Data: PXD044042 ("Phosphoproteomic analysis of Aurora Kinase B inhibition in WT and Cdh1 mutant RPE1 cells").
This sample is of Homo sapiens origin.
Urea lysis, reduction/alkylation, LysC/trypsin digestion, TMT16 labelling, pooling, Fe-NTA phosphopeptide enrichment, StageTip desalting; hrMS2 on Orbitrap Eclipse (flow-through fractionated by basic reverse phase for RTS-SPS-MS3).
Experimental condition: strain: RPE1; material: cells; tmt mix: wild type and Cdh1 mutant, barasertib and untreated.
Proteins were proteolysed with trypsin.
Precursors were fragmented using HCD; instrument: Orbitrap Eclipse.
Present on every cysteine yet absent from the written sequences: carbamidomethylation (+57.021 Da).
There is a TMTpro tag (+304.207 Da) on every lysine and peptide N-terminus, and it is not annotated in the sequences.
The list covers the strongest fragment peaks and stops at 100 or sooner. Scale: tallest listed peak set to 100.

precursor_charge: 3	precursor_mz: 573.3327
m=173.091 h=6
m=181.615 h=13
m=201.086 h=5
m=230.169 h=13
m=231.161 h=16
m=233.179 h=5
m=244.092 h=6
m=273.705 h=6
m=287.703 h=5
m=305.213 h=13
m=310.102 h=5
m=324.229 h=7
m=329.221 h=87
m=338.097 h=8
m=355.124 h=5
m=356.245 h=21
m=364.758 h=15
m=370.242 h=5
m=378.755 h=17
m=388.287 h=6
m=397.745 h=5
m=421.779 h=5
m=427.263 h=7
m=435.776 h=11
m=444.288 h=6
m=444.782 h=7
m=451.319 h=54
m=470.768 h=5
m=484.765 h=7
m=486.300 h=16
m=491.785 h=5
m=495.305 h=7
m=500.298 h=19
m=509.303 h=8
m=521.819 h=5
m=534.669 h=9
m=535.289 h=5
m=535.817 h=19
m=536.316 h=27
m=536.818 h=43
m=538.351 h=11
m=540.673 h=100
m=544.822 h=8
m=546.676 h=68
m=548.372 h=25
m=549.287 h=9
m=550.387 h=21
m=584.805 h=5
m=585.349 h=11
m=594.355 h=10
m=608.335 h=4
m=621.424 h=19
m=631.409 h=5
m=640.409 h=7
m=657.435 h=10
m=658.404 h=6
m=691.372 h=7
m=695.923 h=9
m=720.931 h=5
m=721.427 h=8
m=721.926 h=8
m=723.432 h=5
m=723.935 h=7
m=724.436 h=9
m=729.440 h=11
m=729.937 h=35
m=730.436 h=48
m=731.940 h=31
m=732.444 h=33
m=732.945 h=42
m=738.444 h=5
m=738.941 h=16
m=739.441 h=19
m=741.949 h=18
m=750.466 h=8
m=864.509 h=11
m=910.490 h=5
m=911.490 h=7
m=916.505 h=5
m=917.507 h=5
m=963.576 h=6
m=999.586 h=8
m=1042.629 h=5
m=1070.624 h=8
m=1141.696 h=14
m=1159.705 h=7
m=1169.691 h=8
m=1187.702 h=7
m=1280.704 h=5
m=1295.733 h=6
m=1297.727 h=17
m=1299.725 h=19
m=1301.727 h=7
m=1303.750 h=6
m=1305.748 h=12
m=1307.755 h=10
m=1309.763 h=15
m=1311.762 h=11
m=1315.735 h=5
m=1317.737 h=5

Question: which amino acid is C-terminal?
Lysine, K.

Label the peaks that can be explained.
451.319  y1 +K
550.387  y2 +V
621.424  y3 +A
750.466  y4 +E
864.509  y5 +N
963.576  y6 +V
231.161  b1++ +R
287.703  b2++ +L
484.765  b5++ +T(ph)VN
549.287  b6++ +E
584.805  b7++ +A
1159.705  y8-H3PO4
657.435  b3-H3PO4
329.221  b3-H3PO4++
378.755  b4-H3PO4++
435.776  b5-H3PO4++
999.586  b6-H3PO4
500.298  b6-H3PO4++
1070.624  b7-H3PO4
535.817  b7-H3PO4++
1169.691  b8-H3PO4
585.349  b8-H3PO4++
540.673  parent-H3PO4+++
305.213  cleaved tag

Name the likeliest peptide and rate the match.
RLT(ph)VNEAVK [99%]

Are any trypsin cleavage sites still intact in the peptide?
Missed after R1; count 1.

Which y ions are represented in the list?
y1, y2, y3, y4, y5 and y6.

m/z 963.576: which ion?
m/z 963.576: y6, the last 6 residues (VNEAVK), charge 1+.